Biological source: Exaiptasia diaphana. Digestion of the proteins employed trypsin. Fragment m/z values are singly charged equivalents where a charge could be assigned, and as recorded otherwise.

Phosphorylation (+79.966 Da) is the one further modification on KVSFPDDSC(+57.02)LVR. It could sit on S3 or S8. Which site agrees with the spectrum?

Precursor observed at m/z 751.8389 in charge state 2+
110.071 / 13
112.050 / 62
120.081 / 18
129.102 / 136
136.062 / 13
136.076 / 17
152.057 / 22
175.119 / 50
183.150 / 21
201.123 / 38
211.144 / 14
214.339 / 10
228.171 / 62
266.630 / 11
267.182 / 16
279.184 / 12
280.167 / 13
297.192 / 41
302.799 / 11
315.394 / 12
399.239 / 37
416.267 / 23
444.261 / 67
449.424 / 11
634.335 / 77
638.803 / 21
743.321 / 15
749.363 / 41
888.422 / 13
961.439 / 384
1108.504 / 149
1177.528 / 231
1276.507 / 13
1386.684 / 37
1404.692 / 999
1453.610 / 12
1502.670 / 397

On the basis of y5 at 634.335, y8 at 961.439 and y9 at 1108.504, the site that fits is S3, not S8. The peptide is KVS(+79.97)FPDDSC(+57.02)LVR; the site is S3.

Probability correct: 99%
Fragment annotation: {"y1": 175.12, "y5": 634.34, "y6": 749.36, "y8": 961.44, "y9": 1108.50, "b2": 228.17, "y10-H3PO4": 1177.53, "y11-H3PO4++": 638.80, "b2-NH3": 211.14, "b3-H3PO4": 297.19, "b4-H3PO4": 444.26, "p-NH3++": 743.32, "p": 1502.67, "imm. F": 120.08}